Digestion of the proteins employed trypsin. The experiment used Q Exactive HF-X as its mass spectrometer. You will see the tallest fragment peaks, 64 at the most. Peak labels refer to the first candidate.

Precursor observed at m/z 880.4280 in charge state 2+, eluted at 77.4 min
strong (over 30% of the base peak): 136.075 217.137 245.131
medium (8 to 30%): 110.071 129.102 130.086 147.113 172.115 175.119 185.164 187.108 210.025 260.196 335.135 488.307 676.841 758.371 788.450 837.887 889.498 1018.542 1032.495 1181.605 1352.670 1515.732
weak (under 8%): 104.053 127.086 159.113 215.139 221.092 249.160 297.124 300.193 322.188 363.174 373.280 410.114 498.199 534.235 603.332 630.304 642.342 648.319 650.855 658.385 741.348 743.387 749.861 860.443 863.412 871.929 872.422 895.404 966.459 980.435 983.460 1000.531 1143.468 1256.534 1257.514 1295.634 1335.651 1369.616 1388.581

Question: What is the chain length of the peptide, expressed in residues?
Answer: 15 residues long.

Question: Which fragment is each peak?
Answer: 147.11: y1 +K, 260.20: y2 +I, 373.28: y3 +L, 488.31: y4 +D, 603.33: y5 +D, 788.45: y7 +GK, 889.50: y8 +T, 1018.54: y9 +E, 1181.61: y10 +Y, 1295.63: y11 +N, 648.32: y11 2+, 1352.67: y12 +G, 676.84: y12 2+, 1515.73: y13 +Y, 758.37: y13 2+, 245.13: b2 +MI, 129.10: y1-H2O, 130.09: y1-NH3, 1000.53: y9-H2O, 1335.65: y12-NH3, 749.86: y13-NH3 2+, 217.14: a2, 221.09: int YG, 335.14: int YGN, 498.20: int YGNY, 104.05: imm(M), 136.08: imm(Y)

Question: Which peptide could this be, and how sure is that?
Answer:
  MIYGNYETGKDDLIK | 0.99

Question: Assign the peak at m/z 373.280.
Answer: The peak at m/z 373.280 is the ion y3, which here means the last 3 residues (LIK), charge 1+.

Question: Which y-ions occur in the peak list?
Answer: y1, y2, y3, y4, y5, y7, y8, y9, y10, y11, y12 and y13.

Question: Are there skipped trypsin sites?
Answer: 1: after K10.

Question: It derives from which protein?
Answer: glutathione transferase (DPMN_049493, A0A9D4HLC6, Dreissena polymorpha), residues 170 to 184; the same sequence is also encoded elsewhere (other genes: 2).